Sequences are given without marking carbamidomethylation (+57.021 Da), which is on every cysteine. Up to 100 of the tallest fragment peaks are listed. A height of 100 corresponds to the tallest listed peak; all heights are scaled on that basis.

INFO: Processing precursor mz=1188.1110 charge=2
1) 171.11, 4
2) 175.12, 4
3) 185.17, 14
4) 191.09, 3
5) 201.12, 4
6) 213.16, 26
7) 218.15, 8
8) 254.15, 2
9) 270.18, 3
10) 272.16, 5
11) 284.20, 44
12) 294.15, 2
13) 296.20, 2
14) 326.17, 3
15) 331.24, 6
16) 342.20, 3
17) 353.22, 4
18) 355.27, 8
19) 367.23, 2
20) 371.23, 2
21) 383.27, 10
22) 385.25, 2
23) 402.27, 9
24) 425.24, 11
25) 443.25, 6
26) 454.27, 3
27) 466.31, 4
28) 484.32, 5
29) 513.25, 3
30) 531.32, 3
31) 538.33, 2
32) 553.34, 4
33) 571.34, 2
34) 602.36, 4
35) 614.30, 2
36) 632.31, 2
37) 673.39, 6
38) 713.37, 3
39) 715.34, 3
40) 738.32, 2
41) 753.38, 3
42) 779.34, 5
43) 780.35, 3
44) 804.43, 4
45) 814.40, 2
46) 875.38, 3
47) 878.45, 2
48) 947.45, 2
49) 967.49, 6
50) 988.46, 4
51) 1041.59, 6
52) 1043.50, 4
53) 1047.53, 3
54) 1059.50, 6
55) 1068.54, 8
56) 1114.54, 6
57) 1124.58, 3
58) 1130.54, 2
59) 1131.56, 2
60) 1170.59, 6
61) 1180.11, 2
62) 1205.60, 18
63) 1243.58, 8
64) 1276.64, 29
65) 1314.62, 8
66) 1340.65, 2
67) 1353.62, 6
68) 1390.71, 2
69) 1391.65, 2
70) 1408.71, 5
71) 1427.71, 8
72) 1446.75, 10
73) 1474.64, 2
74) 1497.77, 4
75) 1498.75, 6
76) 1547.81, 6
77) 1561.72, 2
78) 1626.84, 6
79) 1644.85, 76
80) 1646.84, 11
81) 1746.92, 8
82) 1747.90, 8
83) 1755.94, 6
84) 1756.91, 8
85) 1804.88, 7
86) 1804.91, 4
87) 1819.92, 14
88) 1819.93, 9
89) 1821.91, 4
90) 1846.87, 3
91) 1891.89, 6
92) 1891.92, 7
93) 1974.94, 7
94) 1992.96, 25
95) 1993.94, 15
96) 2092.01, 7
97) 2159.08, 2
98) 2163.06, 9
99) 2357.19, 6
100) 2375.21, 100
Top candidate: IVAVTSCPTGIAHTYMAAEALAK (confidence 99%)
Modifications: only the fixed ones
Calculated monoisotopic mass: 2374.2025 Da
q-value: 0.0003
Organism: Streptomyces rimosus
Order taken from the database: G10-I11, A22-K23
Ion assignments: 218.15 = y2, 331.24 = y3, 402.27 = y4, 531.32 = y5, 602.36 = y6, 673.39 = y7, 804.43 = y8, 967.49 = y9, 1068.54 = y10, 1205.60 = y11, 1276.64 = y12, 1446.75 = y14, 1547.81 = y15, 1644.85 = y16, 1804.88 = y17, 1891.89 = y18, 1992.96 = y19, 2092.01 = y20, 2163.06 = y21, 1131.56 = y22++, 213.16 = b2, 284.20 = b3, 383.27 = b4, 484.32 = b5, 571.34 = b6, 1408.71 = b14, 201.12 = y2-NH3, 385.25 = y4-NH3, 1626.84 = y16-H2O, 814.40 = y16-NH3++, 1974.94 = y19-H2O, 988.46 = y19-NH3++, 466.31 = b5-H2O, 553.34 = b6-H2O, 713.37 = b7-H2O, 1390.71 = b14-H2O, 185.17 = a2, 355.27 = a4, 2375.21 = precursor, 171.11 = int VA, 254.15 = int AVT-H2O, 270.18 = int VAV, 272.16 = int AVT, 371.23 = int VAVT

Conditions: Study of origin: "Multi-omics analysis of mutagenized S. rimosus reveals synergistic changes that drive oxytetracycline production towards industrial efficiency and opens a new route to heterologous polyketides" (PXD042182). organism=Streptomyces rimosus subsp. rimosus. Recorded for this sample: material: cells. The sample was digested using trypsin. Source instrument: Q Exactive HF. These are deconvoluted peaks, so an ion of higher charge, the precursor included, can appear at its 1+ m/z.